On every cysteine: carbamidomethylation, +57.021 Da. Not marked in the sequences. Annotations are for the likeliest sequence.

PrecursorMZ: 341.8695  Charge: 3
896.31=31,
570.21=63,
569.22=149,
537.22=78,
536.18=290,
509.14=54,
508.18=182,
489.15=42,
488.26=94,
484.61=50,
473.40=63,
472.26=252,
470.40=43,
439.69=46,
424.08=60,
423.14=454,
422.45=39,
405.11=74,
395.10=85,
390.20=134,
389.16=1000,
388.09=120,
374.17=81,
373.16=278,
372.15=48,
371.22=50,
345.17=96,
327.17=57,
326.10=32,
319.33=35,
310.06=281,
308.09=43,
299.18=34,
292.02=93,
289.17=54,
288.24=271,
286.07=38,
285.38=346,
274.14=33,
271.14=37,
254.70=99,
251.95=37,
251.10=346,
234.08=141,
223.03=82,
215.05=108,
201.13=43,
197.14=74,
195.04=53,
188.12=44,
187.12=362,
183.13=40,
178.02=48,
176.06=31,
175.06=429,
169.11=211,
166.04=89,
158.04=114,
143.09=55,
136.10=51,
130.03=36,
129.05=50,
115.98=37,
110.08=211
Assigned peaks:
* 175.06 = y1 +R
* 288.24 = y2 +I
* 389.16 = y3 +T
* 195.04 = y3^2
* 488.26 = y4 +V
* 251.10 = b2 +LH
* 308.09 = b3 +G
* 423.14 = b4 +D
* 536.18 = b5 +L
* 158.04 = y1-17
* 271.14 = y2-17
* 371.22 = y3-18
* 405.11 = b4-18
* 223.03 = a2
* 110.08 = imm(H)
* 390.20 = y3 M+1
* 424.08 = b4 M+1
* 489.15 = y4 M+1
* 537.22 = b5 M+1
Best match: LHGDLVTIR
Probability: 99%
Calculated monoisotopic mass: 1022.5873 Da | Precursor mass error: -0.6 ppm | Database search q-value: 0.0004 | From protein: Titin (TTN, Q8WZ42) | Position in protein: 29979-29987 | Taxon: Homo sapiens | Measured neutral mass: 1022.587 Da

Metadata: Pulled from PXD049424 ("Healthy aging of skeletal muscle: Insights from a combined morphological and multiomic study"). Source species: Homo sapiens. The sample: material: skeletal muscle biopsy; clinical group: healthy (no neuromuscular disorder); extract: whole tissue protein lysate, tryptic digest. Proteins were subjected to digestion with trypsin. Run on Orbitrap Fusion Lumos, fragmented with HCD. MS2 resolution: low (0.5 m/z tolerance).